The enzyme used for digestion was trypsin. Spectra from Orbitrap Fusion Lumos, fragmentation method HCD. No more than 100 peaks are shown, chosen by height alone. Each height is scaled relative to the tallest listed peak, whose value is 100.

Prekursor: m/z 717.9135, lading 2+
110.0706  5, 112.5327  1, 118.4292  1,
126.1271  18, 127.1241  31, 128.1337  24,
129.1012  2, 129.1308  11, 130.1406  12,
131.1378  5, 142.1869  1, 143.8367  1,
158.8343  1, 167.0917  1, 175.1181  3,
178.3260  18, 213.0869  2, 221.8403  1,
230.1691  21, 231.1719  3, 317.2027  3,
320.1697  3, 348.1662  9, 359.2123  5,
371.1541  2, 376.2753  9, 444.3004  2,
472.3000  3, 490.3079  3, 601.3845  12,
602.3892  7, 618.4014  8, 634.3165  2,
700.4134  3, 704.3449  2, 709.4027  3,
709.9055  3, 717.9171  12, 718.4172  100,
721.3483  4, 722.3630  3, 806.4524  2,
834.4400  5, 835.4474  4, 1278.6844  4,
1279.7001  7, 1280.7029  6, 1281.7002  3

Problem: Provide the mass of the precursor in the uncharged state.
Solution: Taking the proton mass 1.00728 off the m/z and then multiplying by 2 gives 1433.812 Da.

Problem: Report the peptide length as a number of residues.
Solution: The peptide has 9 residues.

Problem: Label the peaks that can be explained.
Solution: 126.1271: tag reporter | 127.1241: tag reporter | 128.1337: tag reporter | 129.1308: tag reporter | 130.1406: tag reporter | 131.1378: tag reporter | 230.1691: whole tag | 231.1719: whole tag M+1 | 317.2027: b1 | 376.2753: y1 | 601.3845: y3 | 602.3892: y3 M+1 | 634.3165: b4 | 709.4027: parent-NH3²⁺ | 709.9055: parent-NH3²⁺ M+1 | 717.9171: parent²⁺ | 721.3483: b5 | 834.4400: b6 | 835.4474: b6 M+1

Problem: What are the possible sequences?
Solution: [+229.1629]-SETSSLPQK[+229.1629] [98%]

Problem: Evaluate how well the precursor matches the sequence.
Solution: The calculated m/z is 717.9139, so the error is -0.5 ppm.

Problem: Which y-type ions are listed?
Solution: y1 and y3.

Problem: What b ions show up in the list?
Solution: b1, b4, b5 and b6.

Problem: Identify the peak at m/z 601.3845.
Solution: The ion observed at m/z 601.3845 is y3. It represents the last 3 residues (PQK), charge 1+.